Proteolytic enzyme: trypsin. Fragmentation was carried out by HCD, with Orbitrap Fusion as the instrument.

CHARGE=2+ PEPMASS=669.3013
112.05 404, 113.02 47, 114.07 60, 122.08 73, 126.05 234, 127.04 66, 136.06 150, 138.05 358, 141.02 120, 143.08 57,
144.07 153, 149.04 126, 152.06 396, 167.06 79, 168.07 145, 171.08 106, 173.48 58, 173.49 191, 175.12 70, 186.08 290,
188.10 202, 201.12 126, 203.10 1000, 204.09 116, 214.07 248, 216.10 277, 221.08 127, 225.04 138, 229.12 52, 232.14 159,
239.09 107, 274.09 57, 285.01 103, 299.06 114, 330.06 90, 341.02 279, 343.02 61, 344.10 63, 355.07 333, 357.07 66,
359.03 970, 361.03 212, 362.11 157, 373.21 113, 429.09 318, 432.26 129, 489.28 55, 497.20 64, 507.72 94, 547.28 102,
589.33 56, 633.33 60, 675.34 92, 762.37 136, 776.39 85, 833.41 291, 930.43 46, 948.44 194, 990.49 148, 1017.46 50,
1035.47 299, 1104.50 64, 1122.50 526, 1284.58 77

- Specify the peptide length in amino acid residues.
  A total of 13 residues.

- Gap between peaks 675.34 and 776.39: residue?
  The residue matching the gap of 101.05 is threonine (T), residue mass 101.05.

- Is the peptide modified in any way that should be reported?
  Nope.

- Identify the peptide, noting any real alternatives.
  NTSSDGTQDSIGR, 99%

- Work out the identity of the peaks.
  175.12 y1, 188.10 a2, 216.10 b2, 232.14 y2, 432.26 y4, 547.28 y5, 675.34 y6, 776.39 y7, 833.41 y8, 930.43 y9-H2O, 948.44 y9, 1017.46 y10-H2O, 1035.47 y10, 1104.50 y11-H2O, 1122.50 y11

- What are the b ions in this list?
  b2.

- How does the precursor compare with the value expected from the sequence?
  +1.9 ppm, based on a calculated m/z of 669.3000.